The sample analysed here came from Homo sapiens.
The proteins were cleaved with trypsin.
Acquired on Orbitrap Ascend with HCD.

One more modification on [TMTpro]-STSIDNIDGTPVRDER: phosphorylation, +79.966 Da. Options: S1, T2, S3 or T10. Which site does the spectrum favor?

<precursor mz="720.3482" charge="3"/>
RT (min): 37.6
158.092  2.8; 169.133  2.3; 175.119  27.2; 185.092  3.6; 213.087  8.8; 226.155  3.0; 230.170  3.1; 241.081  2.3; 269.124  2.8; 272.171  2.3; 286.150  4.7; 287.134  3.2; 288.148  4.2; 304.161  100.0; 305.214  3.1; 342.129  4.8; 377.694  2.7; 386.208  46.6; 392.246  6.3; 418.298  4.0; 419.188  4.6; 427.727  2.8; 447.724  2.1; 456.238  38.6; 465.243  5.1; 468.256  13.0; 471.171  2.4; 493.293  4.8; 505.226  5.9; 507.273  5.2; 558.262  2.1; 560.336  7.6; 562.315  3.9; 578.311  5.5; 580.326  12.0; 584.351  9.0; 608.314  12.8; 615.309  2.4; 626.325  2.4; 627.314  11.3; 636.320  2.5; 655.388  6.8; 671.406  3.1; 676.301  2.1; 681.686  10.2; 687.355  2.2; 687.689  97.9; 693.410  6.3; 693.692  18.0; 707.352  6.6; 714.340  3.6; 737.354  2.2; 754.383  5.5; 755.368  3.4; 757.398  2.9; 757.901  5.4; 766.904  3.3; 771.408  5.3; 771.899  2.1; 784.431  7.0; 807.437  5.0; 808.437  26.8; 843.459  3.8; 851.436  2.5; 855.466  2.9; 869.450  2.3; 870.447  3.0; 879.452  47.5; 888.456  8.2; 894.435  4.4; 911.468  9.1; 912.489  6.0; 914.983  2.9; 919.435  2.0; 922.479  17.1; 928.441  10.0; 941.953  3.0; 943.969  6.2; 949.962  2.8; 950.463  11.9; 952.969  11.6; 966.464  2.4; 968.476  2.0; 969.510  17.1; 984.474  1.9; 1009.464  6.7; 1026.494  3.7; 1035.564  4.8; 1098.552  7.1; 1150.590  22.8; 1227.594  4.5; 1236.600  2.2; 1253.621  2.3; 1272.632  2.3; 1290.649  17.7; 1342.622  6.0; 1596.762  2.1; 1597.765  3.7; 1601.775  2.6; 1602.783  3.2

Placement on T10 fits b5 at 808.437, b6 at 922.479 and b8 at 1150.590; placement on S3 does not. A fit to b5 at 808.437, b6 at 922.479 and b8 at 1150.590 is obtained with T10 and not with T2. Supporting ion data: b5 at 808.437, b6 at 922.479 and b8 at 1150.590. Fit: T10, not S1. Localized to T10: [TMTpro]-STSIDNIDGT[Phospho]PVRDER.

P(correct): 99%
Peak identities: 304.161 [y2]; 687.689 [precursor-H3PO4^3]; 879.452 [b14-H3PO4^2]; 386.208 [y6^2]; 456.238 [y8-H3PO4^2]; 175.119 [y1]; 808.437 [b5]; 1150.590 [b8]; 1290.649 [b10-H3PO4]; 922.479 [b6]; 468.256 [PVRD internal]; 580.326 [b3]; 627.314 [y11-H3PO4^2]; 928.441 [b14^2]; 911.468 [y8-H3PO4]; 693.410 [b4]; 392.246 [b1]; 943.969 [b15-H3PO4^2]; 505.226 [y8^2]; 754.383 [y6-NH3]; 771.408 [y6]; 493.293 [b2]; 1035.564 [b7]; 286.150 [y2-H2O]; 419.188 [y3]; 288.148 [y4^2]; 562.315 [b3-H2O]; 1026.494 [y9-H3PO4]; 714.340 [precursor-H2O^3]; 287.134 [y2-NH3]; 305.214 [intact tag]; 158.092 [y1-NH3]; 427.727 [y7-H3PO4^2]; 377.694 [y6-NH3^2]; 1253.621 [y11-H3PO4]; 558.262 [y4-NH3]; 676.301 [y11^2]; 919.435 [b14-H2O^2]